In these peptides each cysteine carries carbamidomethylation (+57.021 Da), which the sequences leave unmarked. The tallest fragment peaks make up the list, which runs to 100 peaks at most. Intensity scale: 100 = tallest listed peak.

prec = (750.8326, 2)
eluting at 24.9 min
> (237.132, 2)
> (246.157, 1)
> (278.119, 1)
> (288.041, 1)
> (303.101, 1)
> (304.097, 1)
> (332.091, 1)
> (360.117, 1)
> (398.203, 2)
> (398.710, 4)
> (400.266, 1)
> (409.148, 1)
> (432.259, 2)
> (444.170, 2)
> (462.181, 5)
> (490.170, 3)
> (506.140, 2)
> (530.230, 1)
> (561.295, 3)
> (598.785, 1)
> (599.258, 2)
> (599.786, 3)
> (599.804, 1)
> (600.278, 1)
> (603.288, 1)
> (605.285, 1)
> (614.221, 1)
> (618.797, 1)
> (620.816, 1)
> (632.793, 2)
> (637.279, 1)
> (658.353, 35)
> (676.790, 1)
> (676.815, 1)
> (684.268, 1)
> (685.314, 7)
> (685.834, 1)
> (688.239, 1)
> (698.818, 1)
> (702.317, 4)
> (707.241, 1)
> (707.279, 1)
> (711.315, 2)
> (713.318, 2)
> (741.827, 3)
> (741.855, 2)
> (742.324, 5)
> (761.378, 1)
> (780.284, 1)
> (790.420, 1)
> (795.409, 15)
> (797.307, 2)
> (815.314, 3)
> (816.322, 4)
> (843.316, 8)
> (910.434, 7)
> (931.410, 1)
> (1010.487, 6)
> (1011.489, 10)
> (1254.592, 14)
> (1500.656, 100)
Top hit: MDGWTDHPESVAR (99%)
PTMs: none; Elemental formula: C63H93N19O22S; Calculated mass: 1499.6463 Da; Share of listed intensity explained: 77%; Species: Caulobacter vibrioides
Assigned peaks: 246.157 -> y2, 304.097 -> b3, 398.203 -> y7++, 432.259 -> y4, 462.181 -> a4, 490.170 -> b4, 561.295 -> y5, 618.797 -> y11-H2O++, 658.353 -> y6, 676.790 -> y12-NH3++, 685.314 -> y12++, 688.239 -> b6-H2O, 741.827 -> parent-H2O++, 742.324 -> parent-NH3++, 795.409 -> y7, 815.314 -> a7, 843.316 -> b7, 910.434 -> y8, 1011.489 -> y9, 1254.592 -> y11, 1500.656 -> parent

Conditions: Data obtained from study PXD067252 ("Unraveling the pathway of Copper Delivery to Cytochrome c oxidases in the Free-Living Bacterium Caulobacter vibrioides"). This one is from Caulobacter vibrioides NA1000. Recorded for this sample: strain: NA1000; material: whole cells. The protease here was trypsin. Instrument of acquisition: timsTOF Pro.